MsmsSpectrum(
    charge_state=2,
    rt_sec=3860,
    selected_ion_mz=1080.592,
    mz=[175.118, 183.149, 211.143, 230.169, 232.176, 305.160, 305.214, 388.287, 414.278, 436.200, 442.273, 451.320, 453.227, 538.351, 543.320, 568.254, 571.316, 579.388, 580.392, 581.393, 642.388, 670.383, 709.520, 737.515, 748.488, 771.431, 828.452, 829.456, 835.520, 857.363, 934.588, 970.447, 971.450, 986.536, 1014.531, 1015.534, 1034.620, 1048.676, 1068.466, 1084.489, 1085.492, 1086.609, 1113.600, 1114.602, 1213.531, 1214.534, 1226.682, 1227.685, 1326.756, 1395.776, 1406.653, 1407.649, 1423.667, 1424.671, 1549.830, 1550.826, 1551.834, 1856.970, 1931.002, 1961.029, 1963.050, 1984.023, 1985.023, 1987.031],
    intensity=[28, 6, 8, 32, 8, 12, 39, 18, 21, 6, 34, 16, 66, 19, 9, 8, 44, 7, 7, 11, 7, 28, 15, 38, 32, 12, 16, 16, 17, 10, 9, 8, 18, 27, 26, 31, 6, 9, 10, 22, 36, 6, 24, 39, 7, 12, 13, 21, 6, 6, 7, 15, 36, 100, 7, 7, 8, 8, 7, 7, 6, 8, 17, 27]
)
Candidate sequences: {"[TMTpro]-K[TMTpro]PLENLGMTDMFR": "99%"}
Modified residues: a TMTpro tag on the N-terminus and a TMTpro tag on K1 | Chemical formula: C83[13C]14H160N20[15N]4O26S2 | Backbone bonds with an ion: 8 of 12 | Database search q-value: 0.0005 | Protein's organism: Homo sapiens | Observed mass: 2159.169 Da | Stretches of unproven order: P2-L3, G7-T9, M11-F12
Fragment annotation: 453.227 = y3, 305.214 = tag ion, 737.515 = b1, 1423.667 = y12, 175.118 = y1, 1084.489 = y9, 709.520 = a1, 305.160 = y2-NH3, 857.363 = y7, 970.447 = y8, 568.254 = y4, 1406.653 = y12-NH3, 1213.531 = y10, 436.200 = y3-NH3
Probable second peptide in the scan: [TMTpro]-HEVTGWVLVSPLSK[TMTpro], charge 2, m/z 1080.64; its peaks: 451.320 = y1, 538.351 = y2, 571.316 = b2, 670.383 = b3, 748.488 = y4, 771.431 = b4, 828.452 = b5, 835.520 = y5, 934.588 = y6, 1014.531 = b6, 1113.600 = b7, 1226.682 = b8

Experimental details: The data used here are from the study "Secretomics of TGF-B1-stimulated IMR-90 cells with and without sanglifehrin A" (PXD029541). The specimen is from Homo sapiens. The sample: strain: IMR-90; material: lung fibroblast culture supernatant (secretome); method: TMT multiplexed, Orbitrap Fusion Lumos; extract: tryptic peptides. Proteins were digested with trypsin.